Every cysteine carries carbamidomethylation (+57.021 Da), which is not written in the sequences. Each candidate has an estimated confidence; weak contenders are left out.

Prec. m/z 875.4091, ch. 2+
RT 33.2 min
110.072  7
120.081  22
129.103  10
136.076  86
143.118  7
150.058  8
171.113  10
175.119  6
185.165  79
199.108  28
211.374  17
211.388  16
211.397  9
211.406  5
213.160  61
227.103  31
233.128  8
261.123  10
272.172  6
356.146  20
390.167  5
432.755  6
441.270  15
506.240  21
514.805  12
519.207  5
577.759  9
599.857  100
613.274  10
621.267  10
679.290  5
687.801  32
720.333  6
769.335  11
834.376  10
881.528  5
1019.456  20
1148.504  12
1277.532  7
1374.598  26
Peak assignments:
150.058	y1
506.240	y4
621.267	y5
720.333	y6
834.376	y7
1019.456	y9
1148.504	y10
1277.532	y11
1374.598	y12
687.801	y12++
769.335	y13++
213.160	b2
679.290	y12-NH3++
185.165	a2
199.108	internal PE-CO
227.103	internal PE
233.128	internal YP-CO
261.123	internal YP
356.146	internal PEE
390.167	internal YPE
519.207	internal YPEE
136.076	imm. Y
Possible peptides:
* LVYPEEGQNVDREAM, 99%
Molecular formula: C74H116N20O27S; Calculated monoisotopic mass: 1748.8039 Da; Precursor mass error: -0.2 ppm; Cleavages seen: 10 of 14; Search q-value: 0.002; Neutral mass: 1748.804 Da; Stretches of unproven order: L1-V2, G7-Q8, R12-A14

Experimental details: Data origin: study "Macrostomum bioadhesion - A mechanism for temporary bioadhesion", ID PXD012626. Species: Macrostomum lignano. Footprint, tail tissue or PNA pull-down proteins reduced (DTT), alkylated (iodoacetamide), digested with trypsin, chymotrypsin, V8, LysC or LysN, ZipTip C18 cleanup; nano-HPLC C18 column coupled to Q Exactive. Sample details: strain: DV1. The digesting enzyme was trypsin. Acquisition details: instrument Q Exactive, fragmentation HCD.